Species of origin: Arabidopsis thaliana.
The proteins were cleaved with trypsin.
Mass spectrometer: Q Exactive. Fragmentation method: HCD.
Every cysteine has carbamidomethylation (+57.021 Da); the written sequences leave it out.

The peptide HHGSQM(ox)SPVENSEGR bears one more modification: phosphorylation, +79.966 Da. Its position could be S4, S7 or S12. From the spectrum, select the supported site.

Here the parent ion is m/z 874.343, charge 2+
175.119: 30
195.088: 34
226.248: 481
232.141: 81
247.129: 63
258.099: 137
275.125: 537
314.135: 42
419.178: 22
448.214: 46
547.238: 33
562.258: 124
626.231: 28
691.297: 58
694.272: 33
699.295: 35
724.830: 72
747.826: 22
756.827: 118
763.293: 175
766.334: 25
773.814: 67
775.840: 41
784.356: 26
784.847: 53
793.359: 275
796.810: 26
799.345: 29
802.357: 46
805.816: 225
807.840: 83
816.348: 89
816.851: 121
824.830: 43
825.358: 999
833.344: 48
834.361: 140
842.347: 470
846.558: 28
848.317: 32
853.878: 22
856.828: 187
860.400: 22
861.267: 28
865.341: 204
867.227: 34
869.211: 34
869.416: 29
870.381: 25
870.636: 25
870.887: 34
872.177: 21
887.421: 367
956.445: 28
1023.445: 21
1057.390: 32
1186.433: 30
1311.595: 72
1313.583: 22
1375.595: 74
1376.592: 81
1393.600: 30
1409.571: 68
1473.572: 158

The peptide is HHGSQM(ox)S(ph)PVENSEGR; the site is S7. The ions b4 at 419.178 and b5 at 547.238 fit S7 and not S4. The observation of y5 at 562.258, y6 at 691.297 and y8 at 887.421 is consistent with S7 and inconsistent with S12.

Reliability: fairly high
Fragment ions:
- y1, 175.119
- internal HG, 195.088
- y2, 232.141
- a2, 247.129
- b2, 275.125
- b3-H2O, 314.135
- b4, 419.178
- y4, 448.214
- b5, 547.238
- y5, 562.258
- y6, 691.297
- b6, 694.272
- y14-H3PO4^2, 756.827
- b7-H3PO4, 763.293
- y14-CH4SO^2, 773.814
- y14-H2O^2, 796.810
- y14^2, 805.816
- prec-H3PO4^2, 825.358
- prec-CH4SO^2, 842.347
- b7, 861.267
- prec-H2O^2, 865.341
- y8-H2O, 869.416
- y8, 887.421
- y9-H3PO4, 956.445
- b9, 1057.390
- b10, 1186.433
- y13-H3PO4, 1375.595
- y13-H3PO4 M+1, 1376.592
- y13-CH4SO, 1409.571
- y13, 1473.572